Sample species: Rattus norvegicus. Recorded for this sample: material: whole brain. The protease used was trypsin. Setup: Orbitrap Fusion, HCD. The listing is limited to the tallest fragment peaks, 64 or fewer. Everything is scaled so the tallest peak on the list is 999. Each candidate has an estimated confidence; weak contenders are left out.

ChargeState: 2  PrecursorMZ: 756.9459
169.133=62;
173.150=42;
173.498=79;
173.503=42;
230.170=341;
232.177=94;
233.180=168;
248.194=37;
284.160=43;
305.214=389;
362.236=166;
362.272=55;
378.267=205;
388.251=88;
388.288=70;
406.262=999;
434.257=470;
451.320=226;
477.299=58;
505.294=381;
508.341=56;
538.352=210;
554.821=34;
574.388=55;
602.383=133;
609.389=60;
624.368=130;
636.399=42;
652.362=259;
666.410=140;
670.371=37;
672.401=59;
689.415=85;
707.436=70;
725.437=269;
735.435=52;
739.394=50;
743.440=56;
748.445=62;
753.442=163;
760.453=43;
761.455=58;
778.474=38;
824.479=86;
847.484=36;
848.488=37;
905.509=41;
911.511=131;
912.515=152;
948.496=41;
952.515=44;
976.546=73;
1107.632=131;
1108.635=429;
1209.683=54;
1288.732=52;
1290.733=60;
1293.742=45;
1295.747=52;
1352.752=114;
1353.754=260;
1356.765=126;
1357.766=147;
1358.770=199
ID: [+304.2071]-TPVSASGASK[+304.2071]
Certainty: secure, 99%
Could also be: nothing close
PTMs: a TMTpro tag on the N-terminus and a TMTpro tag on K10 | Molecular formula: C53[13C]14H115N13[15N]4O21 | Calculated mass: 1511.8805 Da | Precursor error: -2.1 ppm | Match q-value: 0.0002 | Neutral mass: 1511.877 Da | Order taken from the database: P2-V3
Labelled peaks: 406.262 = b1, 305.214 = whole tag, 451.320 = y1, 538.352 = y2, 378.267 = a1, 753.442 = y5, 912.515 = y7 isotope, 666.410 = y4, 602.383 = b3, 911.511 = y7, 1107.632 = y9, 824.479 = y6, 689.415 = b4, 609.389 = y3, 574.388 = a3, 735.435 = y5-H2O, 284.160 = int PVS, 760.453 = b5, 848.488 = b6 isotope, 847.484 = b6